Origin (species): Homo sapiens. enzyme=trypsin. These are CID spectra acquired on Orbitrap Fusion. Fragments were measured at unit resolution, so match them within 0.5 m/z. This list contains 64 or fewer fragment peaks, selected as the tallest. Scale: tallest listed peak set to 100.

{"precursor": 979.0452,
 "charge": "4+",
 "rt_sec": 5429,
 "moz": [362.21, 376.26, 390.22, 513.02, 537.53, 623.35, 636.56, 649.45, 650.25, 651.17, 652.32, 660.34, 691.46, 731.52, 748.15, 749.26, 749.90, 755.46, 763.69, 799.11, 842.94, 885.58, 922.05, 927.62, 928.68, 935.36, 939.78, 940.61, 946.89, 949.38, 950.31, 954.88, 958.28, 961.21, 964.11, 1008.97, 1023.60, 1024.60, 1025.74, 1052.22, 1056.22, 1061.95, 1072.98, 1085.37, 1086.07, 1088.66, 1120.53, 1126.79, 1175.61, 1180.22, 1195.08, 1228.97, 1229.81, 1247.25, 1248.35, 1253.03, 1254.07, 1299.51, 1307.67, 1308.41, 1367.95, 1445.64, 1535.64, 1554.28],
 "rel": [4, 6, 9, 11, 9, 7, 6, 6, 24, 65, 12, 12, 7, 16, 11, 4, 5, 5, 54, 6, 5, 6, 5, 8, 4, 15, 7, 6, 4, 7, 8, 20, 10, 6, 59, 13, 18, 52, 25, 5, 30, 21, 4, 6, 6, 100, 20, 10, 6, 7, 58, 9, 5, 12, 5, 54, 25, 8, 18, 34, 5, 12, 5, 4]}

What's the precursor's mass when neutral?
From (m/z − 1.00728) × 4 we get 3912.152 Da.

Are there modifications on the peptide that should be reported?
Yes. To be listed: a TMT 6/10/11-plex tag on the N-terminus, carbamidomethylation on C1, a TMT 6/10/11-plex tag on K7, a TMT 6/10/11-plex tag on K19, acetylation on K26 and a TMT 6/10/11-plex tag on K27.

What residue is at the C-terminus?
It is lysine (K).

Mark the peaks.
- y1, 376.26
- y4, 660.34
- y5, 731.52
- y7, 927.62
- y8, 1024.60
- y8++, 513.02
- y9++, 691.46
- y10++, 755.46
- y11++, 799.11
- y14++, 935.36
- y15++, 1008.97
- y18++, 1195.08
- y20++, 1307.67
- y23+++, 1056.22
- y24+++, 1088.66
- b1, 390.22
- b3, 651.17
- b4, 748.15
- b7++, 650.25
- b9++, 763.69
- b11++, 885.58
- b12++, 949.38
- b19++, 1445.64
- b19+++, 964.11
- b22+++, 1061.95
- a1, 362.21
- a3, 623.35
- b7 or y20-NH3++, 1299.51
- b3 M+1, 652.32
- b4 M+1, 749.26
- y7 M+1, 928.68
- y8 M+1, 1025.74

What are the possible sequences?
1. (tmt)-C(cam)FNPPPK(tmt)PEPFQFGQSSQK(tmt)PPVAGGK(ac)K(tmt) - 0.99

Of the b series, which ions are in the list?
b1, b3, b4, b7, b9, b11, b12, b19 and b22.

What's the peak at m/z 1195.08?
m/z 1195.08 is labelled y18++, which refers to the last 18 residues (PFQFGQSSQKPPVAGGKK), charge 2+.